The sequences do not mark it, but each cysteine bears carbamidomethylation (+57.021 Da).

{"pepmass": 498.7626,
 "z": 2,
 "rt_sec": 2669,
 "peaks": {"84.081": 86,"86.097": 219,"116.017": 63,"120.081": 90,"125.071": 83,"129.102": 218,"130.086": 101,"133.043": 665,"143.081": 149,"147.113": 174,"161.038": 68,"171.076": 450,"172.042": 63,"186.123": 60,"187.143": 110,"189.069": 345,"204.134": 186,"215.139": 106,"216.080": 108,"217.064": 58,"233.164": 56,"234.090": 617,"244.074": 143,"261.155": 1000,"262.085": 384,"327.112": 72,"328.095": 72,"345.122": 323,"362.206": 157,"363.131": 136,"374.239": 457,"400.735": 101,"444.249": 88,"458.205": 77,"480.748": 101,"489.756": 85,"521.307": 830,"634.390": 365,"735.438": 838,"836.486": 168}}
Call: CTTIFIGGK
Probability: 99%
Mods: only the fixed ones | Explained intensity: 80% | Bonds covered: 8 of 8 | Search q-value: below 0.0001 | Measured neutral mass: 995.511 Da
Identified fragments:
84.081  imm K-NH3
86.097  imm L/I
120.081  imm F
129.102  y1-H2O
130.086  y1-NH3
133.043  a1
147.113  y1
186.123  y2-H2O
187.143  internal TI-CO
204.134  y2
215.139  internal TI
234.090  a2
244.074  b2-H2O
261.155  y3
262.085  b2
345.122  b3-H2O
362.206  internal TIF
363.131  b3
374.239  y4
458.205  b4-H2O
489.756  p-H2O++
521.307  y5
634.390  y6
735.438  y7
836.486  y8

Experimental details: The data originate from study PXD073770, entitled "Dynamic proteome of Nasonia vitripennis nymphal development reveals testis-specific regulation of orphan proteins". Organism of origin: Nasonia vitripennis. Protease: trypsin. The instrument in this experiment was Q Exactive HF.